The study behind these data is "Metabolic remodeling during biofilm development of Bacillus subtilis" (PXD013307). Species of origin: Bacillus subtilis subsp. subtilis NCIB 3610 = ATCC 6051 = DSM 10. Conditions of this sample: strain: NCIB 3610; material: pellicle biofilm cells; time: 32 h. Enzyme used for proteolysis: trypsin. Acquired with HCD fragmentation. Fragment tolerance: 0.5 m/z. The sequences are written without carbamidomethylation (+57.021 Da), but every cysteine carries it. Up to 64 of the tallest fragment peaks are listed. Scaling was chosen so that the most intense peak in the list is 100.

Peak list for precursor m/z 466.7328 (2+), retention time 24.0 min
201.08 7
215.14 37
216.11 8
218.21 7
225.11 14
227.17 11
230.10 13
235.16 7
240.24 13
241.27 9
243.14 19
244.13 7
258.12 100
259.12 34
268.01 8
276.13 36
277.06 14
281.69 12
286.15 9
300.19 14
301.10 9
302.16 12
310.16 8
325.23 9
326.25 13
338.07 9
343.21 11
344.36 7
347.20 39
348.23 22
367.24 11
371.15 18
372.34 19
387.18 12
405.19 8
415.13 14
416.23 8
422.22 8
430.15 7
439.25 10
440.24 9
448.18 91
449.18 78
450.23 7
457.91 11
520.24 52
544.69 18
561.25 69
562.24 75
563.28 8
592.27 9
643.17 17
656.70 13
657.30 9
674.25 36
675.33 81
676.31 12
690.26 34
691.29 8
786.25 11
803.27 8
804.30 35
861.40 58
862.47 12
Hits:
#1 ELGIDEEK 99%
PTMs: none; Molecular formula: C39H65N9O17; Calculated monoisotopic mass: 931.4498 Da; Share of listed intensity explained: 18%; Cleavages seen: 5 of 7; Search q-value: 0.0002; Precursor neutral mass: 931.451 Da
Annotated peaks:
520.24,y4
215.14,a2
276.13,y2
690.26,y6
243.14,b2
300.19,b3
225.11,b2-H2O
387.18,y3-H2O
457.91,prec-H2O^2
657.30,b6
405.19,y3
691.29,y6+i